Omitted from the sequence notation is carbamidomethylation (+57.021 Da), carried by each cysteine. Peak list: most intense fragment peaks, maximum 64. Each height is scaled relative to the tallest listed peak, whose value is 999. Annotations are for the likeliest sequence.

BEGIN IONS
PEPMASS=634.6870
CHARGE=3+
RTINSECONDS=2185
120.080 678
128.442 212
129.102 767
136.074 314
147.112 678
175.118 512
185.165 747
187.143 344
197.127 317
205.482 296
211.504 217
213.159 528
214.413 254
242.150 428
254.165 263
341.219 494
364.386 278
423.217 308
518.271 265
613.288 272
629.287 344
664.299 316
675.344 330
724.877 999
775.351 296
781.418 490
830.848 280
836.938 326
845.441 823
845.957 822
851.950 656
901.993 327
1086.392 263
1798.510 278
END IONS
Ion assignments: 147.112 is y1 +K, 675.344 is y12++, 724.877 is y13++ +V, 781.418 is y14++ +I, 845.441 is y15++ +Q, 901.993 is y16++ +I, 213.159 is b2 +VI, 341.219 is b3 +Q, 129.102 is y1-H2O, 836.938 is y15-NH3++, 185.165 is a2, 242.150 is internal IQ, 136.074 is imm(Y)
Best hit: VIQIVVNREDVQGYAAK
Conf.: 0.90
Formula: C84H140N24O26
Monoisotopic mass: 1901.0371 Da
Matched intensity: 49%
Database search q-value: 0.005
Source protein: AP-2 complex subunit alpha (apa-2, Q22601)
Residues: 464-480
Taxon: Caenorhabditis elegans
Order not fixed by the main ion series: V6-A16

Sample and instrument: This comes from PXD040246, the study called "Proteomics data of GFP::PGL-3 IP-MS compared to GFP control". Organism(s): Caenorhabditis elegans. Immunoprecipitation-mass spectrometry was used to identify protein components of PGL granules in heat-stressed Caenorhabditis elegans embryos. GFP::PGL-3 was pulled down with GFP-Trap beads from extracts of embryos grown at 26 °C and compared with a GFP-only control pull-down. The protease here was trypsin. Mass spectrometer: Orbitrap Exploris 480. Fragmentation method: HCD.